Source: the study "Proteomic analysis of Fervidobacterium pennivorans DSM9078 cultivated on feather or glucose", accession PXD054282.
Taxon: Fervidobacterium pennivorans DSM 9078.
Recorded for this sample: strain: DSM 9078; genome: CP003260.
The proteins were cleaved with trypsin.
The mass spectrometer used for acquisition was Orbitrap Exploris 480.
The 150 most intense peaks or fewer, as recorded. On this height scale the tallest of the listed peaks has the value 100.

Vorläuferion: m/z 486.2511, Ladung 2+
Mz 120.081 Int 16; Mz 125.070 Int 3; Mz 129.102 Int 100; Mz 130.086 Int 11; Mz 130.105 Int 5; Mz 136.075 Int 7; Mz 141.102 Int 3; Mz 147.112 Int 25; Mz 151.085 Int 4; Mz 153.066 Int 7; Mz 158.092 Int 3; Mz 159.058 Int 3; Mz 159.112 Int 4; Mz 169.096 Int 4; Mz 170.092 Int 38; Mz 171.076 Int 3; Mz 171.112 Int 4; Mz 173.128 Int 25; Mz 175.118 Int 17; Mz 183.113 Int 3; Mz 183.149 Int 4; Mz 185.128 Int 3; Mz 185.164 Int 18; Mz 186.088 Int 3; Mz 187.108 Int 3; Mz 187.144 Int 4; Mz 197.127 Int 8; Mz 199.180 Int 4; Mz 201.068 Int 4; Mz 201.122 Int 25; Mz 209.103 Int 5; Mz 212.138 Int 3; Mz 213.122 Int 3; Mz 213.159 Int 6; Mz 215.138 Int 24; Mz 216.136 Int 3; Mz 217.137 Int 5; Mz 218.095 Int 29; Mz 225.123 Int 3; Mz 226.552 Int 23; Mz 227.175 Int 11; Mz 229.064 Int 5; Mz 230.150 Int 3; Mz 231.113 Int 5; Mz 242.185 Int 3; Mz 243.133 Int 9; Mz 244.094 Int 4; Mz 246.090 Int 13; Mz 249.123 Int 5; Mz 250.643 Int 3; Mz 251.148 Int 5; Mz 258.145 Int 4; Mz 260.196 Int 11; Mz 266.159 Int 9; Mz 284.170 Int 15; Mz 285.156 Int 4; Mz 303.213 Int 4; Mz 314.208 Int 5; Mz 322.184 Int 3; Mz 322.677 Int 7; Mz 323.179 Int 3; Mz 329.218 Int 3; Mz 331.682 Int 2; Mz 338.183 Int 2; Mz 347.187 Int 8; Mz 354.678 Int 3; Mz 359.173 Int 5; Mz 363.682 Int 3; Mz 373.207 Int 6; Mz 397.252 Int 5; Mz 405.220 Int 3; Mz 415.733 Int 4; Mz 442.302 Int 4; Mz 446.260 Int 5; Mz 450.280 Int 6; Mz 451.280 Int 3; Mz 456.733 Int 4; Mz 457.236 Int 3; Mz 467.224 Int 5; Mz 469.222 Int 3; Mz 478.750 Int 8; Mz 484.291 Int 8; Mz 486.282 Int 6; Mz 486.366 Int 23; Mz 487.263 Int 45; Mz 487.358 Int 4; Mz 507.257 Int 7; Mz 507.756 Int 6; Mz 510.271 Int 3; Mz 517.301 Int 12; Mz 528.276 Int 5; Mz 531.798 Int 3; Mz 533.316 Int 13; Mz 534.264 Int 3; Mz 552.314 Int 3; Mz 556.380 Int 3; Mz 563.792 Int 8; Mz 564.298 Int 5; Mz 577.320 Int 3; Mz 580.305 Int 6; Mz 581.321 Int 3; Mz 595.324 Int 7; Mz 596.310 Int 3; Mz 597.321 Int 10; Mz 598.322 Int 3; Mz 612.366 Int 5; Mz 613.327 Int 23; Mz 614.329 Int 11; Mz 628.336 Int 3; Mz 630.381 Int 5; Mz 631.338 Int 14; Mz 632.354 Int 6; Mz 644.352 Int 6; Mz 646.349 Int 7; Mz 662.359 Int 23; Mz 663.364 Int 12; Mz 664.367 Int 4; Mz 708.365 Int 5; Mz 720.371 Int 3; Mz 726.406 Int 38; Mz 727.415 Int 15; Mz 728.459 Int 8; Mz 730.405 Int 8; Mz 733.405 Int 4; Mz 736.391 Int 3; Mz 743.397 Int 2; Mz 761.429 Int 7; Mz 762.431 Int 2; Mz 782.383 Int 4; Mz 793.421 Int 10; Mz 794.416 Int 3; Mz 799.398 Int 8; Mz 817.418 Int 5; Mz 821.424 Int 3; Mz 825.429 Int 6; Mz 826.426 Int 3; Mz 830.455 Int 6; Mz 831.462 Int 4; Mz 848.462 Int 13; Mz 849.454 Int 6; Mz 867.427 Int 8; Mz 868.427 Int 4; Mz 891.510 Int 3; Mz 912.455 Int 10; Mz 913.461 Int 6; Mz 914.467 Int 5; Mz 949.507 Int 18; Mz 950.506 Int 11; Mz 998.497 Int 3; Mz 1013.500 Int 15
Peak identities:
y1-18: 129.102
y1-17: 130.086
y1-18 iso1: 130.105
y1: 147.112
a2: 218.095
b2-17: 229.064
b2: 246.090
y2-18: 266.159
y2: 284.170
b3: 359.173
y3: 397.252
y4: 484.291
y5-18: 595.324
y5-17: 596.310
y5: 613.327
y5 iso1: 614.329
y6: 726.406
y6 iso1: 727.415
What it could be:
  NMLESLHK: 0.99
Matched intensity: 26%; Bond coverage: 6 of 7; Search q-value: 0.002; Protein match: Family 31 glycosyl hydrolase, alpha-glucosidase (Ferpe_1831, H9UED9); Location: 237-244; Taxon: Fervidobacterium pennivorans; Order taken from the database: N1-M2
Probable co-eluting peptide: KTVITSVEM(ox)FRK/3 at m/z 485.60, with b2 230.150, y2 303.213, b3 329.218, b4 442.302, y3 450.280, b6 630.381, y6 825.429, y7 912.455, y8 1013.500